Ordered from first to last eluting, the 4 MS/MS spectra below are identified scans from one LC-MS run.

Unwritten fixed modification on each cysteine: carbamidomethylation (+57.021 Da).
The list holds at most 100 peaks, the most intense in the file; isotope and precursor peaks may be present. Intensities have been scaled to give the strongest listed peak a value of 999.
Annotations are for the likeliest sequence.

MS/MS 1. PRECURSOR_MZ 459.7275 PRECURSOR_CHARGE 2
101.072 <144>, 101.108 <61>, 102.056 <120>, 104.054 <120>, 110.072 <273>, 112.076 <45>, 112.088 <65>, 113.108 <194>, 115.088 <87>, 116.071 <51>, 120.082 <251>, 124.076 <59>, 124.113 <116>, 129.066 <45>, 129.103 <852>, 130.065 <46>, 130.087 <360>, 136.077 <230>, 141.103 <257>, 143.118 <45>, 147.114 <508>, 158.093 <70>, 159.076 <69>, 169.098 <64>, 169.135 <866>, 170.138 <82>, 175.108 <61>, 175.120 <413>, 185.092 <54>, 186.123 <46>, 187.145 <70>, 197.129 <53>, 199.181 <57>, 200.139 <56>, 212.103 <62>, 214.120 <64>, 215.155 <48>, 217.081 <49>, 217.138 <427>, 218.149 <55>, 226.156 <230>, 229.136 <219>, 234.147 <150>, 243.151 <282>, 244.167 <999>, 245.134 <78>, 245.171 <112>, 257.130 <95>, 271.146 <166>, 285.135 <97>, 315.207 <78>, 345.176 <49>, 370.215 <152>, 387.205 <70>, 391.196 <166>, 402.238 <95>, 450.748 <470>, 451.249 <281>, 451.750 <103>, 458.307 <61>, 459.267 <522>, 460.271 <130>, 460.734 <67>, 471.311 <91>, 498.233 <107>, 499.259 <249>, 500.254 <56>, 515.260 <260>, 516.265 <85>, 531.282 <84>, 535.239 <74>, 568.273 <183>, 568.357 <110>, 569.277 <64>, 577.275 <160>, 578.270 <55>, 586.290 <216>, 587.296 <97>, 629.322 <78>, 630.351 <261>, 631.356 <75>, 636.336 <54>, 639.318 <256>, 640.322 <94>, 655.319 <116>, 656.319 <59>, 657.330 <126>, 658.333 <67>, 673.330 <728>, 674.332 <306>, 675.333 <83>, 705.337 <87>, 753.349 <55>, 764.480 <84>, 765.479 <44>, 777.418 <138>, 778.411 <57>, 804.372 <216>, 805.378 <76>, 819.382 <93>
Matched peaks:
* 175.120 = y1
* 391.196 = y3
* 577.275 = y4
* 705.337 = y5
* 819.382 = y6
* 214.120 = b2
* 158.093 = y1-NH3
* 186.123 = a2
* 101.072 = imm. Q
* 112.088 = imm. R-NH3
Match: VNQWTDR, probability 90%

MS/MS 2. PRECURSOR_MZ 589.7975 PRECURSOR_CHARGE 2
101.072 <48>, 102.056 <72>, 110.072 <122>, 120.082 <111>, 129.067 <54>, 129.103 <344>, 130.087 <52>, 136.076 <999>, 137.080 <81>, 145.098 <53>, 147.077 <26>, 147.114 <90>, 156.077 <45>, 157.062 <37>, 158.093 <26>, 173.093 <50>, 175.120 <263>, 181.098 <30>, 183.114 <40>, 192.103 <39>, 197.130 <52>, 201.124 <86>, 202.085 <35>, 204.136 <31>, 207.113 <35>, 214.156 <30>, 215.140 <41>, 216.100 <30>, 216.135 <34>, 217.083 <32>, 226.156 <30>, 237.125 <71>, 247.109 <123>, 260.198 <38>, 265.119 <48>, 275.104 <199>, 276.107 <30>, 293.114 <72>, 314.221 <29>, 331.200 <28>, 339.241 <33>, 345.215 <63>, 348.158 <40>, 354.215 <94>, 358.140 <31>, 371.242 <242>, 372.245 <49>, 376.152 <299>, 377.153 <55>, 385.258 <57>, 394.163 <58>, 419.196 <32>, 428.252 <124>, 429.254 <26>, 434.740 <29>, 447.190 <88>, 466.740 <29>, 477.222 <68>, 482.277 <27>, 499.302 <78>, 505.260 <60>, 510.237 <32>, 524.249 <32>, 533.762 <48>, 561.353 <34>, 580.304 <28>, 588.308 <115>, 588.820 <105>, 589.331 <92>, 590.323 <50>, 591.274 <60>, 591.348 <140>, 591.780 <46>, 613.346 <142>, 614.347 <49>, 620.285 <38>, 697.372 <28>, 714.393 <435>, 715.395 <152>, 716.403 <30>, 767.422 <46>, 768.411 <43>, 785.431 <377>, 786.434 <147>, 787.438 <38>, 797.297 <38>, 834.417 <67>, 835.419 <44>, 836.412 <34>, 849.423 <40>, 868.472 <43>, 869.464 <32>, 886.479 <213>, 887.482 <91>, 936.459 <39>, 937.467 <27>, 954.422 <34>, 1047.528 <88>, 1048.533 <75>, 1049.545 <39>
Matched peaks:
* 175.120 = y1
* 371.242 = y3
* 499.302 = y4
* 613.346 = y5
* 714.393 = y6
* 785.431 = y7
* 886.479 = y8
* 293.114 = b2
* 394.163 = b3
* 158.093 = y1-NH3
* 354.215 = y3-NH3
* 482.277 = y4-NH3
* 697.372 = y6-NH3
* 767.422 = y7-H2O
* 768.411 = y7-NH3
* 868.472 = y8-H2O
* 434.740 = y8-H2O(2+)
* 275.104 = b2-H2O
* 376.152 = b3-H2O
* 447.190 = b4-H2O
* 102.056 = a1
* 265.119 = a2
* 145.098 = int. TA-CO
* 173.093 = int. TA
* 197.130 = int. PV
* 216.100 = int. TN
* 101.072 = imm. Q
* 136.076 = imm. Y
* 137.080 = imm. Y+i
* 276.107 = b2-H2O+i
* 372.245 = y3+i
* 377.153 = b3-H2O+i
* 614.347 = y5+i
* 715.395 = y6+i
* 716.403 = y6+2i
* 786.434 = y7+i
* 787.438 = y7+2i
* 887.482 = y8+i
Match: (+42.01)-SYTATNQPVR, probability 99%

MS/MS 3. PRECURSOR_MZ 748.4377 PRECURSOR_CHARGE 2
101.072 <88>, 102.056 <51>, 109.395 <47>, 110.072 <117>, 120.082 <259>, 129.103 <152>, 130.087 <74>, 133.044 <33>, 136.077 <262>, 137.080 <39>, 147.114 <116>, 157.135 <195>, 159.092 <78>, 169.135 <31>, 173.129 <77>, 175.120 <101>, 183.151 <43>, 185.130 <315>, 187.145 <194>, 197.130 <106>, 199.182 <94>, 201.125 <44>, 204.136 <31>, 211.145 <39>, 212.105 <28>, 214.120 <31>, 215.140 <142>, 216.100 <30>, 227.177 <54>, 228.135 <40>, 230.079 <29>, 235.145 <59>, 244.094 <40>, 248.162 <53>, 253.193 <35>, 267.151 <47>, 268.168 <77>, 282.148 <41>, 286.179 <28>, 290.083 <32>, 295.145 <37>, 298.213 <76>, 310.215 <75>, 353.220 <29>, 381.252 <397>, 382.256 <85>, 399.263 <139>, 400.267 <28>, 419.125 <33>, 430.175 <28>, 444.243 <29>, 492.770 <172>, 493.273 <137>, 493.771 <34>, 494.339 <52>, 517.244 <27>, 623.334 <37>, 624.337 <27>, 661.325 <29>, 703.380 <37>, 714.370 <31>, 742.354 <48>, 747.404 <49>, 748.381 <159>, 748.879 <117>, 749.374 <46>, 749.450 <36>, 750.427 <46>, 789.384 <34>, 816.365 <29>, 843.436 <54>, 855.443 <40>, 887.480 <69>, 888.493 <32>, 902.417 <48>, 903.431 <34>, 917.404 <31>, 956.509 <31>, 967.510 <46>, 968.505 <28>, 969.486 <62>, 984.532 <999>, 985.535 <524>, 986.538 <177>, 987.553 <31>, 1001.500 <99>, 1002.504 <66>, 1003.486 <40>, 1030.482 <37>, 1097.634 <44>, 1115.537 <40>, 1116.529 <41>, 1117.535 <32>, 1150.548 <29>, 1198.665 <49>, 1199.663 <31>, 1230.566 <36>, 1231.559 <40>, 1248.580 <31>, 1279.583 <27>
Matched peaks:
* 175.120 = y1
* 887.480 = y8
* 444.243 = y8(2+)
* 984.532 = y9
* 492.770 = y9(2+)
* 1198.665 = y11
* 185.130 = b2
* 298.213 = b3
* 399.263 = b4
* 967.510 = y9-NH3
* 381.252 = b4-H2O
* 494.339 = b5-H2O
* 157.135 = a2
* 183.151 = int. IP-CO
* 187.145 = int. LT-CO
* 197.130 = int. LT-H2O
* 199.182 = int. IL-CO
* 211.145 = int. IP
* 212.105 = int. PN
* 215.140 = int. LT
* 227.177 = int. IL
* 228.135 = int. NL
* 136.077 = imm. Y
* 137.080 = imm. Y+i
* 382.256 = b4-H2O+i
* 400.267 = b4+i
* 493.273 = y9(2+)+i
* 493.771 = y9(2+)+2i
* 968.505 = y9-NH3+i
* 985.535 = y9+i
* 986.538 = y9+2i
* 1199.663 = y11+i
Match: AILTIPPNLAYGPR, probability 90%

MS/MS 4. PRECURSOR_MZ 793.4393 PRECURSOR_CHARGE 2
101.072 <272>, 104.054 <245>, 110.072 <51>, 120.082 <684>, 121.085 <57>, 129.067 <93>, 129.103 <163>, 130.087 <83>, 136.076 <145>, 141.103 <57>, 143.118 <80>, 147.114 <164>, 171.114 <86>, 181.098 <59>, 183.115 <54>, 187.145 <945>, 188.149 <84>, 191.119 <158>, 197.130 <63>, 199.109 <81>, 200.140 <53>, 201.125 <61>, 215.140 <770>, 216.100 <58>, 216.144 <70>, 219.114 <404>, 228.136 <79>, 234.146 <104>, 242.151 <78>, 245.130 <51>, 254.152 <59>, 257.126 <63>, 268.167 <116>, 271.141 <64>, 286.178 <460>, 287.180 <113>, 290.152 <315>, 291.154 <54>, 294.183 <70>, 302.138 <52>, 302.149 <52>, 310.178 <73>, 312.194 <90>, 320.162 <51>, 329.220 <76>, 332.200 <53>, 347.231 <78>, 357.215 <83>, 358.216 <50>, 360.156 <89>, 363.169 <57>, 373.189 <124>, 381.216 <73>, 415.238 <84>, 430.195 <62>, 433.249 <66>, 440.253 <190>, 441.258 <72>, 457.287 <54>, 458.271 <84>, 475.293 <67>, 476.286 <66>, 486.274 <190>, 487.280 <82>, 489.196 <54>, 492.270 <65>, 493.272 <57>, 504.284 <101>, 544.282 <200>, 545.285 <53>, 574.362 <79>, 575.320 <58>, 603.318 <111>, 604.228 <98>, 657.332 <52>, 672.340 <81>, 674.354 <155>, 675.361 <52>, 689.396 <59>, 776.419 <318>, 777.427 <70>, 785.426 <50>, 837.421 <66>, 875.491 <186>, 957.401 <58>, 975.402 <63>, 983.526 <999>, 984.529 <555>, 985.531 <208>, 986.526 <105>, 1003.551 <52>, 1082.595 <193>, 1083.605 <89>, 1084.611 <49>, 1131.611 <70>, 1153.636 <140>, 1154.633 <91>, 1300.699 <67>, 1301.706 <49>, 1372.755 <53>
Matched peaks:
* 147.114 = y1
* 310.178 = y2
* 381.216 = y3
* 544.282 = y4
* 672.340 = y5
* 785.426 = y6
* 983.526 = y8
* 492.270 = y8(2+)
* 1082.595 = y9
* 1153.636 = y10
* 1300.699 = y11
* 215.140 = b2
* 286.178 = b3
* 433.249 = b4
* 504.284 = b5
* 129.103 = y1-H2O
* 130.087 = y1-NH3
* 197.130 = b2-H2O
* 268.167 = b3-H2O
* 415.238 = b4-H2O
* 486.274 = b5-H2O
* 187.145 = a2
* 476.286 = a5
* 143.118 = int. AV-CO
* 171.114 = int. AV
* 181.098 = int. PT-H2O
* 191.119 = int. AF-CO
* 199.109 = int. PT
* 219.114 = int. AF
* 242.151 = int. LQ
* 290.152 = int. AFA
* 294.183 = int. PTL-H2O
* 312.194 = int. PTL
* 332.200 = int. LAF
* 363.169 = int. QYA
* 440.253 = int. PTLQ
* 603.318 = int. PTLQY
* 674.354 = int. PTLQYA
* 101.072 = imm. Q
* 120.082 = imm. F
* 136.076 = imm. Y
* 121.085 = imm. F+i
* 188.149 = a2+i
* 216.144 = b2+i
* 287.180 = b3+i
* 291.154 = int. AFA+i
* 441.258 = int. PTLQ+i
* 487.280 = b5-H2O+i
* 545.285 = y4+i
* 675.361 = int. PTLQYA+i
* 984.529 = y8+i
* 985.531 = y8+2i
* 986.526 = y8+3i
* 1083.605 = y9+i
* 1084.611 = y9+2i
* 1154.633 = y10+i
* 1301.706 = y11+i
Match: TLAFAVPTLQYAYK, probability 99%

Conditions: The sample was prepared from Candida albicans. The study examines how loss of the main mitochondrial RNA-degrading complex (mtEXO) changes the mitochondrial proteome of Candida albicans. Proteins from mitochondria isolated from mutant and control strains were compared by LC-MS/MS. Protease used: trypsin. The mass spectrometer used was LTQ Orbitrap Elite, with HCD as the fragmentation method.